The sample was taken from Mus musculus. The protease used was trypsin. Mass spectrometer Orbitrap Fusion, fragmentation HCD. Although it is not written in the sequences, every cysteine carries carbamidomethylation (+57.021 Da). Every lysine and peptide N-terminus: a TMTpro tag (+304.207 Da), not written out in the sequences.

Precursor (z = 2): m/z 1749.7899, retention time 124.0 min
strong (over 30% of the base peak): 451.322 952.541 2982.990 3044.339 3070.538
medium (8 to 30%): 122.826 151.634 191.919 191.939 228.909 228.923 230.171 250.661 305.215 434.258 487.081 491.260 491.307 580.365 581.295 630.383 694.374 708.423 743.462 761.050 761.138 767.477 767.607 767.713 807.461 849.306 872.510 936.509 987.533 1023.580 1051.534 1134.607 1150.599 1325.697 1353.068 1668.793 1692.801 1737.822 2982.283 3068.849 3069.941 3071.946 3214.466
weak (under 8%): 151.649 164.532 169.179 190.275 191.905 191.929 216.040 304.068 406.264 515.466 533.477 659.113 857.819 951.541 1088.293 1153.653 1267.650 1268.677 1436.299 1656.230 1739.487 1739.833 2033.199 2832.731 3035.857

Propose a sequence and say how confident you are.
EM(ox)LLEDVGS(ph)EEEPEEDDEAPFQEK - high

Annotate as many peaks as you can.
305.22	whole tag
406.26	a(1)
434.26	b(1)
451.32	y(1)
580.37	y(2)
581.30	b(2)
630.38	b(3)-CH4SO
694.37	b(3)
708.42	y(3)
743.46	b(4)-CH4SO
807.46	b(4)
872.51	b(5)-CH4SO
936.51	b(5)
952.54	y(5)
987.53	b(6)-CH4SO
1023.58	y(6)
1051.53	b(6)
1134.61	y(7)-H2O
1150.60	b(7)
1267.65	y(8)
1737.82	y(12)